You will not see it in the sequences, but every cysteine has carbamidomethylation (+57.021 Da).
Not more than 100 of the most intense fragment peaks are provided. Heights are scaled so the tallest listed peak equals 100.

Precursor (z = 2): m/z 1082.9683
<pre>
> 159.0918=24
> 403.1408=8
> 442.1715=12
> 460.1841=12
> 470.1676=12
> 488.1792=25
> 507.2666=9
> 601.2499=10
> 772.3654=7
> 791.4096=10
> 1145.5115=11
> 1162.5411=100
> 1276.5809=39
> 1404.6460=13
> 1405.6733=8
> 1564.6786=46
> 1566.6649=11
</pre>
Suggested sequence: EGDWICQNPNCGNLNFAR - probable, 90%
PTMs: only the fixed ones
Elemental formula: C90H133N29O30S2
Monoisotopic mass: 2163.9215 Da
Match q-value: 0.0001
Observed mass: 2163.922 Da
Ion assignments: 507.27 y4 | 791.41 y7 | 1162.54 y10 | 1276.58 y11 | 1404.65 y12 | 1564.68 y13 | 488.18 b4 | 601.25 b5 | 1145.51 y10-NH3 | 470.17 b4-H2O | 460.18 a4 | 403.14 internal-CQN | 159.09 immonium W

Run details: Proteolytic enzyme: trypsin. Source instrument: Q Exactive.